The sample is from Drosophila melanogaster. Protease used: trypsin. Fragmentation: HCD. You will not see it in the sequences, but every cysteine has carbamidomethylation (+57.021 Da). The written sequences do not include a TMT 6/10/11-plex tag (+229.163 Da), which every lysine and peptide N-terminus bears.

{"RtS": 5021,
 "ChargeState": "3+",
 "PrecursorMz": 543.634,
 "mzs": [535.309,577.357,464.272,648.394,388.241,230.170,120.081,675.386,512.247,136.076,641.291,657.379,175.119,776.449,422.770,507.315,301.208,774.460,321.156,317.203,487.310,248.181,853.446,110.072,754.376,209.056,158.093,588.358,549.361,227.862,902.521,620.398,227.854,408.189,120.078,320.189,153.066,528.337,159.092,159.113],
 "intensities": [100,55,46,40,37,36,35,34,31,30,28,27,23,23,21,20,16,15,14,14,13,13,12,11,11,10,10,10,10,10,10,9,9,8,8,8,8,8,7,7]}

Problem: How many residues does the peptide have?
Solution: Residue count: 12.

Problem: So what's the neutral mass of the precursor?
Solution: The neutral mass is 1627.880 Da, from (m/z − 1.00728) × 3.

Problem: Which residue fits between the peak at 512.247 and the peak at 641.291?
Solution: A difference of 129.044 is observed; it matches glutamate (E), residue mass 129.043.

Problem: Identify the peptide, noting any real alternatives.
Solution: SAFIQVLESSYR
Reliability: 0.99

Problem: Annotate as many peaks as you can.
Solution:
- immonium F, 120.081
- immonium Y, 136.076
- y1-NH3+, 158.093
- y1+, 175.119
- intact tag, 230.170
- b1+, 317.203
- y2-NH3+, 321.156
- b2+, 388.241
- y3-NH3+, 408.189
- a3+, 507.315
- y4+, 512.247
- b3+, 535.309
- a4+, 620.398
- y5+, 641.291
- b4+, 648.394
- y6+, 754.376
- b5+, 776.449
- y7+, 853.446